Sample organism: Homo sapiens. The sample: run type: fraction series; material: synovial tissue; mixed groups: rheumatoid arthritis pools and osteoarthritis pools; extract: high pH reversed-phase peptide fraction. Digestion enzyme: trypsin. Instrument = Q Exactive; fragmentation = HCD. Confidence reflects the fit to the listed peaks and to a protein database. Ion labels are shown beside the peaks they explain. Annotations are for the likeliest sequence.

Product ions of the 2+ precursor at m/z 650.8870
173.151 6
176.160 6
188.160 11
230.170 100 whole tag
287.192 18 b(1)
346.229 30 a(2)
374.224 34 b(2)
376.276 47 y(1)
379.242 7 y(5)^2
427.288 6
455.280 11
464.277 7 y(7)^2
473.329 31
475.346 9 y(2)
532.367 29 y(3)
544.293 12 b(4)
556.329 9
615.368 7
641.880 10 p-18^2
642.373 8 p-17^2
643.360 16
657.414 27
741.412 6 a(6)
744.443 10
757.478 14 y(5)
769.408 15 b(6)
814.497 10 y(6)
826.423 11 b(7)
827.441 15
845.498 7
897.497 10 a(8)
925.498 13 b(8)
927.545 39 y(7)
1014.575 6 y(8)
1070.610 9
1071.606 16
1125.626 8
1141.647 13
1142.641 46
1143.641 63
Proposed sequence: (tmt)-GSP(ox)GPQGVK(tmt)
Probability: 0.90
Mods: a TMT 6/10/11-plex tag on the N-terminus, oxidation on P3 and a TMT 6/10/11-plex tag on K9
Chemical formula: C51[13C]8H99N13[15N]2O17
Precursor error: +3.2 ppm
Explained intensity: 58%
Cleavages seen: 7 of 8
Source protein: Collagen alpha-1(III) chain (COL3A1, P02461)
Protein positions: 969-977
Species: Homo sapiens